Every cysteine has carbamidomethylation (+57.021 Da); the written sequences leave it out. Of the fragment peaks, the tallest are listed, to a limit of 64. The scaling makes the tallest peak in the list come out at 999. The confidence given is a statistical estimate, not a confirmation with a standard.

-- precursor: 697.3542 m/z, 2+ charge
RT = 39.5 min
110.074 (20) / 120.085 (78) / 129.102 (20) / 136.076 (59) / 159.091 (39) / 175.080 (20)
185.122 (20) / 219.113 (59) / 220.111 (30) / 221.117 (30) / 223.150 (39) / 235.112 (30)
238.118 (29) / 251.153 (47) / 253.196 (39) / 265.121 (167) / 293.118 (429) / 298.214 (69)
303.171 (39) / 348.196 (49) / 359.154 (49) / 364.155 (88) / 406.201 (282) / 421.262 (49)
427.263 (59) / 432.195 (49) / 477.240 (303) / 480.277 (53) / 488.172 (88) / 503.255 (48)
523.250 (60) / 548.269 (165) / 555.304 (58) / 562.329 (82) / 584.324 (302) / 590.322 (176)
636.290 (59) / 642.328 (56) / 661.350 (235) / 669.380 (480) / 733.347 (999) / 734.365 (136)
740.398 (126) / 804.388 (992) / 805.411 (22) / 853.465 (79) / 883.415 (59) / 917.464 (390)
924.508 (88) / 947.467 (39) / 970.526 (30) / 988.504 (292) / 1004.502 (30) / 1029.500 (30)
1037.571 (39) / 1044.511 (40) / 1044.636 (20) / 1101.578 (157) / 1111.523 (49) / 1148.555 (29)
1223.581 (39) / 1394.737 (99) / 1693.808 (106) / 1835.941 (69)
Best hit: YEIALAPGM[Oxidation]GEVK, probability 99%
Modified residues: oxidation on M9
Matched intensity: 61%
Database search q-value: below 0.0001
Precursor neutral mass: 1392.694 Da
Fragment assignments:
129.102: y1-H2O
136.076: Y immonium
265.121: a2
293.118: b2
406.201: b3
477.240: b4
590.322: b5
636.290: y6
661.350: b6
733.347: y7
740.398: b7-H2O
804.388: y8
853.465: y9-CH4SO
917.464: y9
924.508: y10-CH4SO
988.504: y10
1101.578: y11

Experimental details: Digestion of the proteins employed trypsin.